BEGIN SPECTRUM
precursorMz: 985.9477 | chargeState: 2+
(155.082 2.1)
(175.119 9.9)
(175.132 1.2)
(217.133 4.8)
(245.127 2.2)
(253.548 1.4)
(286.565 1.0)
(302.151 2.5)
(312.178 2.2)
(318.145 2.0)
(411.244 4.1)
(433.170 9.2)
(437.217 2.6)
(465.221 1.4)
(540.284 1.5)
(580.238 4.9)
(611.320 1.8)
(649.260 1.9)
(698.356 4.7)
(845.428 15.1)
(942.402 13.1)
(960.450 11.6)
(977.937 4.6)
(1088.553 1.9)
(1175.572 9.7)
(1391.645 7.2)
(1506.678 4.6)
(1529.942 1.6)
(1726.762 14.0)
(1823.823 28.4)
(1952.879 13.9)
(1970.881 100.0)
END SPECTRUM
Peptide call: FPGYDSESKDFSAEVHR, 0.99
Modified residues: none
Calculated mass: 1969.8806 Da
Error: +0.1 ppm
Explained intensity: 87%
Backbone bonds with an ion: 15 of 16
Stretches of unproven order: S6-E7
Explained peaks:
175.119	y1 +R
312.178	y2 +H
411.244	y3 +V
540.284	y4 +E
611.320	y5 +A
698.356	y6 +S
845.428	y7 +F
960.450	y8 +D
1088.553	y9 +K
1175.572	y10 +S
1391.645	y12 +SE
1506.678	y13 +D
1726.762	y15 +GY
1823.823	y16 +P
245.127	b2 +FP
302.151	b3 +G
465.221	b4 +Y
580.238	b5 +D
649.260	b6-H2O
217.133	a2
437.217	a4
1970.881	parent
155.082	PG internal
318.145	PGY internal
433.170	PGYD internal

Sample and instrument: The biological material was derived from Nematostella vectensis. Digestion protease: trypsin. The experiment used Q Exactive as its mass spectrometer. The peak lists were processed by MaxQuant, which moves fragments of known charge to their 1+ m/z.